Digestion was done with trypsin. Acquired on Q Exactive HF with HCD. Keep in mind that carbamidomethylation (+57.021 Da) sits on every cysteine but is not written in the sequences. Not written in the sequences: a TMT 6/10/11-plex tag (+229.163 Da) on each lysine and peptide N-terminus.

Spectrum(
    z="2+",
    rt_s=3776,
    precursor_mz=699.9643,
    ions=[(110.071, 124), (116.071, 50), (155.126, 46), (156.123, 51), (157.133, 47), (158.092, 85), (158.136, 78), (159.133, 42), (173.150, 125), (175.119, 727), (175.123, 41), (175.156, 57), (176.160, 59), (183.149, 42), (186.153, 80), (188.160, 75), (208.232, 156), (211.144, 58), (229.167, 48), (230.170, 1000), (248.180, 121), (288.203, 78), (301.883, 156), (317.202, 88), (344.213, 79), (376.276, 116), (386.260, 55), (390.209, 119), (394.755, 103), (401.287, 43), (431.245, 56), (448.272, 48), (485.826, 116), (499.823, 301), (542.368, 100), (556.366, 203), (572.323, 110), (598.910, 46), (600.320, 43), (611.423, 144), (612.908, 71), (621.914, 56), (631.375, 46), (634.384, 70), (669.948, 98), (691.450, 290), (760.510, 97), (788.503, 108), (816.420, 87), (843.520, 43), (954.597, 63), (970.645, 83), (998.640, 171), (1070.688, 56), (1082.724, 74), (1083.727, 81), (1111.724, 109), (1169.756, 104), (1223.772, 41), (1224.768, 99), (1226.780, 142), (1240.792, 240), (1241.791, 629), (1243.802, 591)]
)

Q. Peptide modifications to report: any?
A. No, nothing to report.

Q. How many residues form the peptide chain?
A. Length: 8 residues.

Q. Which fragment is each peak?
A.
175.119: y1
288.203: y2
401.287: y3
611.423: y5
1082.724: y7
317.202: b1
431.245: b2
788.503: b3
998.640: b5
499.823: b5++
1111.724: b6
556.366: b6++
612.908: b7++
158.092: y1-NH3
760.510: a3
970.645: a5
1083.727: a6
691.450: precursor-NH3++
230.170: whole tag

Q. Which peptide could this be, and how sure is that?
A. SNKPIILR (prob. 98%)

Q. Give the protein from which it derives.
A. Desmoplakin (Dsp, E9Q557), residues 469 to 476.